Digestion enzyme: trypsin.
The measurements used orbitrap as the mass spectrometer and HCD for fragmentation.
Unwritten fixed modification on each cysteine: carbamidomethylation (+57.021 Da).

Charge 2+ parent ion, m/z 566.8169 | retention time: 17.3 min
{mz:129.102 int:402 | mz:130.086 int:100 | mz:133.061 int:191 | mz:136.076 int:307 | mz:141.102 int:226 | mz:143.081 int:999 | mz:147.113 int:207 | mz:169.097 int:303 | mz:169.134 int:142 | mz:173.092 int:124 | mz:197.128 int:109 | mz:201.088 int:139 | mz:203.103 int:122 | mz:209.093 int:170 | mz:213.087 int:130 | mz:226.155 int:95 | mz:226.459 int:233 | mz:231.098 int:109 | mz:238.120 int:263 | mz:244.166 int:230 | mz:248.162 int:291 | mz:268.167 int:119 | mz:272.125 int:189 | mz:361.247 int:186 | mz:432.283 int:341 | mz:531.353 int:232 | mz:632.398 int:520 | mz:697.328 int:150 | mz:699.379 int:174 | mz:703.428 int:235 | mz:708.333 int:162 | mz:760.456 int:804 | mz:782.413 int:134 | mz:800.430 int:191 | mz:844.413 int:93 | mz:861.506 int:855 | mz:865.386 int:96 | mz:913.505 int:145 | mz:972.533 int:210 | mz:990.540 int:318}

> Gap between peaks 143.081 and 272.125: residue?
Delta = 129.044; match: glutamate (E) (residue mass 129.043).

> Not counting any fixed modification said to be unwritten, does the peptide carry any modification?
Nope.

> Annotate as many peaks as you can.
y1	147.113
y2	248.162
y3	361.247
y4	432.283
y5	531.353
y6	632.398
y7	703.428
y8	760.456
y9	861.506
y10	990.540
b2	143.081
b3	272.125
y1-H2O	129.102
y1-NH3	130.086
y10-H2O	972.533
int. AT	173.092
int. AE	201.088
int. ET-CO	203.103
int. ET-H2O	213.087
int. ET	231.098

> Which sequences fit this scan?
AAETGATVALTK (prob. 0.90)

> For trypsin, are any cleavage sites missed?
No, none.

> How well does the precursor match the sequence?
The theoretical m/z is 566.8141, which gives an error of +5.0 ppm.

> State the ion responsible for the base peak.
For m/z 143.081, the assignment is b2: the first 2 residues (AA), charge 1+.

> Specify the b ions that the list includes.
b2 and b3.